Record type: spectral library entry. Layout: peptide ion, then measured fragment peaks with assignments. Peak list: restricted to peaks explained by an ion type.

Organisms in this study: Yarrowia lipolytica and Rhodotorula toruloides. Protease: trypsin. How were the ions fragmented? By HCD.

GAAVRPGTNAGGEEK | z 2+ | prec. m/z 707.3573
129.102 ; intensité 241 = y1-H2O
130.086 ; intensité 169 = y1-NH3
147.112 ; intensité 362 = y1
171.114 ; intensité 77 = internal AV
258.145 ; intensité 277 = y2-H2O
276.155 ; intensité 332 = y2
455.272 ; intensité 342 = b5
462.218 ; intensité 125 = y4
519.242 ; intensité 147 = y5
569.784 ; intensité 133 = b13^2
643.326 ; intensité 124 = y13^2
698.353 ; intensité 513 = prec-H2O^2
698.839 ; intensité 209 = prec-NH3^2
824.434 ; intensité 168 = b9
895.472 ; intensité 194 = b10
952.494 ; intensité 181 = b11
959.442 ; intensité 547 = y10
1009.523 ; intensité 239 = b12
1138.557 ; intensité 999 = b13
1239.602 ; intensité 187 = a14
1267.597 ; intensité 608 = b14
ID confidence: confident

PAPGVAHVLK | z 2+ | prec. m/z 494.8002
129.101 ; intensité 18 = y1-H2O
130.085 ; intensité 11 = y1-NH3
141.101 ; intensité 198 = a2
147.112 ; intensité 35 = y1
155.080 ; intensité 24 = internal PG
169.096 ; intensité 195 = b2
254.149 ; intensité 16 = internal PGV
260.196 ; intensité 27 = y2
308.171 ; intensité 12 = internal VAH
325.186 ; intensité 13 = internal APGV
359.264 ; intensité 13 = y3
365.202 ; intensité 13 = b8^2
410.754 ; intensité 999 = y8^2
446.273 ; intensité 70 = y9^2
462.245 ; intensité 39 = internal PGVAH
561.313 ; intensité 80 = internal PGVAHV
567.361 ; intensité 51 = y5
666.429 ; intensité 29 = y6
723.450 ; intensité 113 = y7
729.403 ; intensité 11 = b8
820.502 ; intensité 536 = y8
891.539 ; intensité 59 = y9
ID confidence: confident

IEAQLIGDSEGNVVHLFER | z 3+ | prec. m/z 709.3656
120.080 ; intensité 547 = immonium F
175.118 ; intensité 167 = y1
215.138 ; intensité 187 = a2
243.132 ; intensité 287 = b2
442.229 ; intensité 185 = b4
555.312 ; intensité 136 = b5
643.827 ; intensité 133 = y11^2
701.366 ; intensité 201 = y5
729.852 ; intensité 999 = y13^2
786.392 ; intensité 842 = y14^2
800.443 ; intensité 140 = y6
842.936 ; intensité 572 = y15^2
906.960 ; intensité 169 = y16^2
942.482 ; intensité 501 = y17^2
1458.692 ; intensité 128 = y13
ID confidence: confident